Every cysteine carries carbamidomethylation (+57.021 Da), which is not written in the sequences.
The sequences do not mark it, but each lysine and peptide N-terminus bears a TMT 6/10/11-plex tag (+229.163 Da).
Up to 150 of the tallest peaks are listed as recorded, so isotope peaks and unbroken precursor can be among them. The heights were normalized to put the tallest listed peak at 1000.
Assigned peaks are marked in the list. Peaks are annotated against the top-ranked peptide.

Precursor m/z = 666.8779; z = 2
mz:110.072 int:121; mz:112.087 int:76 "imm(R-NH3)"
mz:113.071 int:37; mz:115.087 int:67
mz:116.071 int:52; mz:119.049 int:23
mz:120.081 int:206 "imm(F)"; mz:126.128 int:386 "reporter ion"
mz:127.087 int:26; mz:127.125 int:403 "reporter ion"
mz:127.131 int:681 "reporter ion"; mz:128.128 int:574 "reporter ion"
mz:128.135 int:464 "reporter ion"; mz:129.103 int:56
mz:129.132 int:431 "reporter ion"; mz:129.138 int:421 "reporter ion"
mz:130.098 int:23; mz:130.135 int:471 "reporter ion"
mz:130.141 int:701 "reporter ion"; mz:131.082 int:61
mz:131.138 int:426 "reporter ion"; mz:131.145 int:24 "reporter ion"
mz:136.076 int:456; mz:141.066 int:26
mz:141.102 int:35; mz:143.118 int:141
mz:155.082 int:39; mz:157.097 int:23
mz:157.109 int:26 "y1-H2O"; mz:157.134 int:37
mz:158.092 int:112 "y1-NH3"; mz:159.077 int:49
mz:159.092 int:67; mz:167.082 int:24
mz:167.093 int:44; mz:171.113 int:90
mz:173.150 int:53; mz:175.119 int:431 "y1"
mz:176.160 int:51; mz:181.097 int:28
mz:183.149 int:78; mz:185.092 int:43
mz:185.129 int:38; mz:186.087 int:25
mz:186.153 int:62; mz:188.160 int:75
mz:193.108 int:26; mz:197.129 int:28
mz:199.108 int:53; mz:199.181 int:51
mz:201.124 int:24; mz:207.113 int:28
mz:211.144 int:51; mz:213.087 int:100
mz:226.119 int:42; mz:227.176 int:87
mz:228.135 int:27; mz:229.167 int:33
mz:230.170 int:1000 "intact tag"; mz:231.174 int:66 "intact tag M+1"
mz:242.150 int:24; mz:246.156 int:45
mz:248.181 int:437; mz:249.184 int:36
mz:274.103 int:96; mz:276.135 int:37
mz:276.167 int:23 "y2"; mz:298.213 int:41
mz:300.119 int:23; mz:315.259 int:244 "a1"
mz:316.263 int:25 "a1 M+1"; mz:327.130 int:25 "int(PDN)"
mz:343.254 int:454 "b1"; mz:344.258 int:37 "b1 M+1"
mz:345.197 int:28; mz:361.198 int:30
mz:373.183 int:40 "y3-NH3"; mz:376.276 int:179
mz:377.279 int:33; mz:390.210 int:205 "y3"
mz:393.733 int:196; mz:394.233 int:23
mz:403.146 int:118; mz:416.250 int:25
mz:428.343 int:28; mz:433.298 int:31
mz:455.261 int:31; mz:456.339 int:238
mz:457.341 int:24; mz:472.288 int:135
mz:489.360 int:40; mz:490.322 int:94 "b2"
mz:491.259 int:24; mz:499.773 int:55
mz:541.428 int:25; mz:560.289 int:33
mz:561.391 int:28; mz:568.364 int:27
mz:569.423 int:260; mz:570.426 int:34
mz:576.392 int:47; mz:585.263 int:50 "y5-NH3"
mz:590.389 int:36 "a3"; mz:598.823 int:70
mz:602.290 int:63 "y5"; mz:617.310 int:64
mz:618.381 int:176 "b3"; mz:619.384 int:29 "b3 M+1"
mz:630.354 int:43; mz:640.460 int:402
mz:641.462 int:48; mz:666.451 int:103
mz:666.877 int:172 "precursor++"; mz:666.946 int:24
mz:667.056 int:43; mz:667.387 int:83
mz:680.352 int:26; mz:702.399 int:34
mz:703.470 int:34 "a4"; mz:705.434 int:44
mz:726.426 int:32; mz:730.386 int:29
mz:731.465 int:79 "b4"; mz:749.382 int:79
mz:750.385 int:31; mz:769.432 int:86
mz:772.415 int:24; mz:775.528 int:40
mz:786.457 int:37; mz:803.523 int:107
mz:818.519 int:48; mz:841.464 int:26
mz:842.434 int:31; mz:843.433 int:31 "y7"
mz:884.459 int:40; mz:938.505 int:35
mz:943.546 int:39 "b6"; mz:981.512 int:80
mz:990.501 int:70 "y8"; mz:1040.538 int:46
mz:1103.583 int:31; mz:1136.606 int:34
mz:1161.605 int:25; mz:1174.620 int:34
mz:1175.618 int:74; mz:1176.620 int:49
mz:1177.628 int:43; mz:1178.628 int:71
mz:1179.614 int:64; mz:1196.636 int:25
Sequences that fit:
  LFQLPDNTR (high)
PTMs: only the fixed ones
Calculated mass: 1331.7400 Da
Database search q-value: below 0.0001
Protein: Metallo-beta-lactamase domain-containing protein (Synpcc7942_0937, Q31PQ2)
Organism: Synechococcus elongatus
Measured neutral mass: 1331.741 Da
Residues the ladder does not order: P5-D6
Probably co-isolated: LLLAYPTPDSARPLSR/3 at m/z 667.06, with 456.34 (b2); 472.29 (y4); 569.42 (b3); 640.46 (b4); 786.46 (y7); 803.52 (b5); 1196.64 (y11)

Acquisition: Taxonomy: Synechococcus elongatus PCC 7942 = FACHB-805. The sample: strain: PCC 7942. For digestion, trypsin was used. Source instrument: Q Exactive HF.